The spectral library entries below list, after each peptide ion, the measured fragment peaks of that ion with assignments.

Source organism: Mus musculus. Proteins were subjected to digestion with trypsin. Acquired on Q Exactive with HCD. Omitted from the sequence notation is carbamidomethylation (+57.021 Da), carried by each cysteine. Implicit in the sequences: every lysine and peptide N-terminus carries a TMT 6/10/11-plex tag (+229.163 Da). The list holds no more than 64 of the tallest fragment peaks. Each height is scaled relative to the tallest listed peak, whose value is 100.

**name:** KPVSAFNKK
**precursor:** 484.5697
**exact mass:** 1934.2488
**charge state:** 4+
101.071   8
110.072   59
120.081   16 immonium F
156.123   8
169.134   8
173.150   8
175.119   7
176.160   4
183.149   8
186.153   5
188.160   8
197.129   5
211.144   4
223.129   5
230.170   100 tag ion
247.177   4
247.197   9
248.181   82
279.719   3
280.220   44
294.218   19 b1^2
313.243   3
362.718   6
376.276   23 y1
376.716   31
378.281   10
392.279   7 b3^2
412.235   22
429.302   6
431.303   4
432.313   6
433.309   5
435.794   6 b4^2
447.753   18
457.315   3
471.814   4
477.296   4
487.308   5
498.277   4
512.274   22
547.342   13
559.433   4 a1
569.371   7
576.861   16 y6^2
587.371   7
587.428   11 b1
588.376   7
591.854   5
593.048   20
593.716   29
612.355   7
615.366   36
626.395   4 y7^2
633.413   5
648.904   7
674.921   34 y8^2
696.923   5
742.950   7
810.006   8
812.007   9
813.015   10
1190.710   4
1192.711   5
1193.718   9
//
Confidence: secure, 99%

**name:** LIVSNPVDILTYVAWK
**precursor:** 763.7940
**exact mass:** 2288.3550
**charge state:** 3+
101.071   3
101.116   3
110.072   5
120.081   14
136.076   16 immonium Y
159.091   7 immonium W
169.133   9 int PV-28
197.128   10 int PV
201.123   6 int DI-28
215.139   5 int LT
229.118   5 int DI
230.170   37 tag ion
235.144   4 int YV-28
237.123   4 int TY-28
248.181   5
263.139   3 int YV
265.118   4 int TY
286.165   7
310.212   6
312.155   59 int PVD
319.217   4
333.181   3
343.254   12 b1
364.186   3 int TYV
369.739   4
376.275   58 y1
425.239   5 int PVDI
426.198   4 int NPVD
427.271   9
447.312   4
454.294   3
456.338   17 b2
462.806   4
463.308   5
473.239   5
476.805   7
516.800   4
525.804   10
534.318   11
555.407   20 b3
562.355   55 y2
590.860   5
620.360   3
624.429   5 b4-18
633.391   55 y3
634.808   3
642.438   15 b4
673.444   5
680.843   3
696.330   6
726.347   5
728.486   5 a5
732.460   23 y4
733.442   4
738.471   14 b5-18
755.477   5
756.481   100 b5
895.523   11 y5
952.603   9 b7
996.571   14 y6
1067.629   46 b8
1109.652   3 y7
1180.716   5 b9
1376.831   4 b11-18
//
Confidence: secure, 99%